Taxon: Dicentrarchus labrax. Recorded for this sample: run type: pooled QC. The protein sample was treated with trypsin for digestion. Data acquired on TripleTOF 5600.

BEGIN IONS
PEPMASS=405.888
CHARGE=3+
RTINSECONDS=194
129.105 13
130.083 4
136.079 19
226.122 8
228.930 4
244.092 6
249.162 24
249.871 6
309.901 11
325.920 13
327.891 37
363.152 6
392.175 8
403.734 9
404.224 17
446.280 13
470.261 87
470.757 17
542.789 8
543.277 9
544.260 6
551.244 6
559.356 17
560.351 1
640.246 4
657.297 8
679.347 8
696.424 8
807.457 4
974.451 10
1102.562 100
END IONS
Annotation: 446.280 (y_4), 559.356 (y_5 +L), 696.424 (y_6 +H), 470.261 (y_8^2 +DQ), 1102.562 (y_9 +Y), 392.175 (b_3 +LYD), 657.297 (b_5 +QH), 807.457 (y_7-NH3), 404.224 (y_7-NH3^2), 542.789 (y_9-H2O^2), 543.277 (y_9-NH3^2), 249.162 (a_2), 244.092 (internal DQ)
Putative IDs:
1. LYDQHLGKNK, very strong, 99%
Elemental formula: C54H86N16O16; Calculated mass: 1214.6408 Da; Backbone bonds with an ion: 6 of 9; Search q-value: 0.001; Measured neutral mass: 1214.642 Da; Order not shown by the fragments: G7-K10